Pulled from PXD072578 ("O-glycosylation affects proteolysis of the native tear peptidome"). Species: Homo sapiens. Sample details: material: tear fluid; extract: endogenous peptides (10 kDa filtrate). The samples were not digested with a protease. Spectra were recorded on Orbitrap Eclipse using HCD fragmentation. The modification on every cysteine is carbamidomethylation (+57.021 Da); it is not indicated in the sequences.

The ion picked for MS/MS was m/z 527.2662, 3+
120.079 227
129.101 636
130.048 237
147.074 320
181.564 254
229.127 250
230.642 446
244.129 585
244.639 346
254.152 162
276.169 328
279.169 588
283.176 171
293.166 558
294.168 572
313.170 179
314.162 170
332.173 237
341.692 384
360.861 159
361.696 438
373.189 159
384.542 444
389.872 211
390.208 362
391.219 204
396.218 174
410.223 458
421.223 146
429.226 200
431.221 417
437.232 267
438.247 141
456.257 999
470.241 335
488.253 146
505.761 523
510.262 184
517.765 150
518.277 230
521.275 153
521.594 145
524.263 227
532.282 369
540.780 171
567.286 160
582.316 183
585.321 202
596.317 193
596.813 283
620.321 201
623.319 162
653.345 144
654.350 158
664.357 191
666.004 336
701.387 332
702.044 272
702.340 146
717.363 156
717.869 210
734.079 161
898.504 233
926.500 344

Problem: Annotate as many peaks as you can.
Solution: 147.07: y1 +Q | 294.17: b2 +HR | 431.22: b3 +H | 313.17: b5 2+ +PP | 361.70: b6 2+ +P | 410.22: b7 2+ +P | 532.28: b9 2+ +PF | 596.32: b10 2+ +Q | 717.36: b12 2+ +NQ | 130.05: y1-NH3 | 510.26: b4-H2O | 521.59: p-NH3 3+ | 332.17: internal HPP | 373.19: internal PFQ | 391.22: internal RHP | 429.23: internal HPPP | 470.24: internal PPFQ | 120.08: F immonium | 596.81: b10 2+ M+1 | 717.87: b12 2+ M+1

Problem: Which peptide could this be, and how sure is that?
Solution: HRHPPPPPFQNQQ [0.99]

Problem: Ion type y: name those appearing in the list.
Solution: y1.